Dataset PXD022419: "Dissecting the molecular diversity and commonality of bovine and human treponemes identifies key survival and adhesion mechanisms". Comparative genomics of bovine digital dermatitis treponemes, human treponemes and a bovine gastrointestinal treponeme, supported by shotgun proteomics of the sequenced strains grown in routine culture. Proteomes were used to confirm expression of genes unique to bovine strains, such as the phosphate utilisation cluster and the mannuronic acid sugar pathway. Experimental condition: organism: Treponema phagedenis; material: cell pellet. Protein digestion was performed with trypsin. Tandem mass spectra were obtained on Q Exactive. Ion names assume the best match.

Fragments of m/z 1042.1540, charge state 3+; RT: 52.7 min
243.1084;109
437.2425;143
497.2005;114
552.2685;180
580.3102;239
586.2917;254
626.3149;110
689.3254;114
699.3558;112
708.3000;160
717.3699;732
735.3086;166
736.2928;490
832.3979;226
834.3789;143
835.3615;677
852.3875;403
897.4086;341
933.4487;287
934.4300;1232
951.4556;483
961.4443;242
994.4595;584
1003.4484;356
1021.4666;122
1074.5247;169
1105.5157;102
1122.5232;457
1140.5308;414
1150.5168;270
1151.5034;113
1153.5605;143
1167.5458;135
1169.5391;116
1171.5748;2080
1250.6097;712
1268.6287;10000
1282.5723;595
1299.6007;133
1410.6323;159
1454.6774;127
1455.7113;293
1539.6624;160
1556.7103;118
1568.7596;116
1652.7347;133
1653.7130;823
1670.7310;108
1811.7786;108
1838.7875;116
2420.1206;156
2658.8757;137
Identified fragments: [(580.3102, "y5"), (717.3699, "y6 +H"), (832.3979, "y7 +D"), (961.4443, "y8 +E"), (1074.5247, "y9 +L"), (1171.5748, "y10 +P"), (586.2917, "y10++"), (1268.6287, "y11 +P"), (1568.7596, "y13 +NW"), (852.3875, "b8"), (951.4556, "b9 +V"), (1299.6007, "b12 +SFN"), (1556.7103, "b14 +QE"), (1670.7310, "b15 +N"), (699.3558, "y6-H2O"), (1153.5605, "y10-H2O"), (1250.6097, "y11-H2O"), (497.2005, "b5-H2O"), (735.3086, "b7-H2O"), (736.2928, "b7-NH3"), (834.3789, "b8-H2O"), (835.3615, "b8-NH3"), (933.4487, "b9-H2O"), (934.4300, "b9-NH3"), (1021.4666, "b10-NH3"), (1167.5458, "b11-H2O"), (1282.5723, "b12-NH3"), (1410.6323, "b13-NH3"), (1539.6624, "b14-NH3"), (1652.7347, "b15-H2O"), (1653.7130, "b15-NH3"), (243.1084, "internal NQ"), (437.2425, "internal PPLE"), (552.2685, "internal PPLED"), (689.3254, "internal PPLEDH")]
Peptide candidates:
#1 QAEGETHVVSFNQENWPPLEDHSFAQK (0.90)
Elemental formula: C138H198N38O46 | Monoisotopic mass: 3123.4322 Da | Bonds covered: 12 of 26 | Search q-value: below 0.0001 | Precursor neutral mass: 3123.440 Da | Order not fixed by the main ion series: Q1-V8, S10-N12, Q13-E14, S23-K27